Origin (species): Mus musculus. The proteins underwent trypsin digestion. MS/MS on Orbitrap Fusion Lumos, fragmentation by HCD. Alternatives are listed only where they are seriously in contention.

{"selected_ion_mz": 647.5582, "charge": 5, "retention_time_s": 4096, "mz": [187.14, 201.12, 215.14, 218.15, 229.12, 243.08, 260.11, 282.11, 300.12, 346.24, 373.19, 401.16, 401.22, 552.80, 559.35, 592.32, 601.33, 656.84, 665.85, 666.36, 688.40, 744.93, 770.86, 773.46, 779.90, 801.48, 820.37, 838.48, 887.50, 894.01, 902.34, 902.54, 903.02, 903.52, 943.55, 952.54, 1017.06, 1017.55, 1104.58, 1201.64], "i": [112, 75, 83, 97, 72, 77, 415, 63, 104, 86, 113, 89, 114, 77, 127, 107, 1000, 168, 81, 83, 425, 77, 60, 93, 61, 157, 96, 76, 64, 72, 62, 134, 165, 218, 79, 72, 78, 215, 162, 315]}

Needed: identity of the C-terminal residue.
The residue is lysine (K).

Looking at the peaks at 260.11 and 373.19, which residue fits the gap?
The residue mass of leucine or isoleucine (L/I) is 113.08, which matches the gap of 113.08.

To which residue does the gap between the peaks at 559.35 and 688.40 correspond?
Spacing 129.05 -> glutamate (E), residue mass 129.04.

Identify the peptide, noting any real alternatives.
MQIFVKTLTGKTITLEVEPSDTIENVKAK (high)

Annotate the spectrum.
218.15	y2
346.24	y3
559.35	y5
688.40	y6
801.48	y7
902.54	y8
1017.55	y9
1104.58	y10
552.80	y10++
1201.64	y11
601.33	y11++
401.22	y11+++
665.85	y12++
779.90	y14++
260.11	b2
373.19	b3
838.48	b15++
903.02	b16++
952.54	b17++
1017.06	b18++
201.12	y2-NH3
592.32	y11-H2O++
656.84	y12-H2O++
243.08	b2-NH3
943.55	b8-H2O
894.01	b16-H2O++
187.14	int TL-CO
215.14	int TL
229.12	int EV
282.11	int PSD-H2O
300.12	int PSD
903.52	b16++ iso1

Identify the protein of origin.
Ubiquitin-ribosomal protein eS31 fusion protein (Rps27a, P62983), residues 1 to 29 (not unique: other genes encoding it, 6).